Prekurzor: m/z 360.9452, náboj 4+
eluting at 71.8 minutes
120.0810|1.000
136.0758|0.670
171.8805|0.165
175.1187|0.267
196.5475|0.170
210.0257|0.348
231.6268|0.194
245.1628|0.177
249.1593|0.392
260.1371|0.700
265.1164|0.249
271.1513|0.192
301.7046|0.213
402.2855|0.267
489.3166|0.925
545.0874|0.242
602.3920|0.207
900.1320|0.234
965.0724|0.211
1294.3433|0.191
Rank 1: GGREFEYLSVKR
How sure: 0.90
Modifications: none | Formula: C64H101N19O19 | Calculated monoisotopic mass: 1439.7521 Da | Precursor mass error: -0.3 ppm | Explained intensity: 56% | Measured neutral mass: 1439.752 Da
Ions assigned: F immonium 120.0810; Y immonium 136.0758; y1 175.1187; y4²⁺ 245.1628; b3 271.1513; y5²⁺ 301.7046; y3 402.2855; y4 489.3166; y5 602.3920

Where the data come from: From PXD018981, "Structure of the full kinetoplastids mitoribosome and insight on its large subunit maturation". Species in the dataset: Leishmania tarentolae and Trypanosoma cruzi cruzi. The proteins underwent trypsin digestion. Mass spectrometer: Q Exactive.